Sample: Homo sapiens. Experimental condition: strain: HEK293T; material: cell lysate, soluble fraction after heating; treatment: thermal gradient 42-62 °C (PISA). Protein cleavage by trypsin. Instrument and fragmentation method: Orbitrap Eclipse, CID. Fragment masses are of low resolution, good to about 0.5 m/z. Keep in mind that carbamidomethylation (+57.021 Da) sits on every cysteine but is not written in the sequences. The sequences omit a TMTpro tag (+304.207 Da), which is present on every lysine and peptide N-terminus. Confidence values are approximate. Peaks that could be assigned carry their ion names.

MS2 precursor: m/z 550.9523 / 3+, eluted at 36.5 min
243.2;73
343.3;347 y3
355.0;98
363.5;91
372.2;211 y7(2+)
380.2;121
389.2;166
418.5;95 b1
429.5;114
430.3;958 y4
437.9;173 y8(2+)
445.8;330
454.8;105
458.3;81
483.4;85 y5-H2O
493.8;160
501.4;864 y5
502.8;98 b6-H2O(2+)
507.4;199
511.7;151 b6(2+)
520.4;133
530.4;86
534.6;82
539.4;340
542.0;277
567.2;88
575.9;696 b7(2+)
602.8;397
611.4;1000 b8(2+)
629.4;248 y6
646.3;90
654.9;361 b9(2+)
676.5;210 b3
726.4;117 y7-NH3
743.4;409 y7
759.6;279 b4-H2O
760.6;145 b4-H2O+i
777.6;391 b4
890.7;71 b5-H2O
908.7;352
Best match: IEETMNQASPAR
Assignment confidence: 0.99
Theoretical neutral mass: 1649.8368 Da
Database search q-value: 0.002
Protein: Calcium-dependent secretion activator 2 (CADPS2, Q86UW7)
Position in protein: 824-835
Organism: Homo sapiens
Measured neutral mass: 1649.835 Da
Stretches of unproven order: P10-R12